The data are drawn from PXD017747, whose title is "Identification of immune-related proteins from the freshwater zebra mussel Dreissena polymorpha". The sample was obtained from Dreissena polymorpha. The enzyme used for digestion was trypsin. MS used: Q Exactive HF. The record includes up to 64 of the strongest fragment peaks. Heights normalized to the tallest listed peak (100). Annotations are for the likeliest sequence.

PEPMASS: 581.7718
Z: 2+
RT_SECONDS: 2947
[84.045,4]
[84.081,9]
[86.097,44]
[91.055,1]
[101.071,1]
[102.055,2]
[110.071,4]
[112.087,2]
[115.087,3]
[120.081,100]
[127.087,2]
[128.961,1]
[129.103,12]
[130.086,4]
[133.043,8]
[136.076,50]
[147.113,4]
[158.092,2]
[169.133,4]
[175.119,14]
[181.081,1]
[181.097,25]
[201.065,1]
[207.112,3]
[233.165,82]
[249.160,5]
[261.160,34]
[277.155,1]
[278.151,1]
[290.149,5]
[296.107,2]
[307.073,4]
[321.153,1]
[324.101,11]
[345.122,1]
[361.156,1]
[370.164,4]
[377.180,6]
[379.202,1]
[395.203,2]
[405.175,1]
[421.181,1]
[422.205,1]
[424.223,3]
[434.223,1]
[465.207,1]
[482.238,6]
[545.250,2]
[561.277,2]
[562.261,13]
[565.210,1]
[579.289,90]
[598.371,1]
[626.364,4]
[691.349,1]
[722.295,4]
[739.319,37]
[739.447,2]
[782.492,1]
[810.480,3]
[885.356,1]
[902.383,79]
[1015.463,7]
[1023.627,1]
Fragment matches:
- 175.119: y1 +R
- 395.203: y3 +GY
- 482.238: y4 +S
- 579.289: y5 +P
- 290.149: y5²⁺
- 739.319: y6 +C[Carbamidomethyl]
- 370.164: y6²⁺
- 902.383: y7 +Y
- 1015.463: y8 +L
- 261.160: b2 +FL
- 424.223: b3 +Y
- 158.092: y1-NH3
- 321.153: y2-NH3
- 465.207: y4-NH3
- 561.277: y5-H2O
- 562.261: y5-NH3
- 722.295: y6-NH3
- 361.156: y6-H2O²⁺
- 885.356: y7-NH3
- 233.165: a2
- 249.160: int. LY-CO
- 277.155: int. LY
- 296.107: int. YC[Carbamidomethyl]-CO
- 324.101: int. YC[Carbamidomethyl]
- 345.122: int. C[Carbamidomethyl]PS
- 405.175: int. PSGY
- 86.097: L/I immonium
- 112.087: R-NH3 immonium
- 120.081: F immonium
- 133.043: C(cam) immonium
- 136.076: Y immonium
Best candidate: FLYC[Carbamidomethyl]PSGYR
Reliability: secure
Modifications: carbamidomethylation on C4
Chemical formula: C54H75N13O14S
Calculated monoisotopic mass: 1161.5277 Da
Matched intensity: 84%
Cleavages seen: 7 of 8
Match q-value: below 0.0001
Taxon: Dreissena polymorpha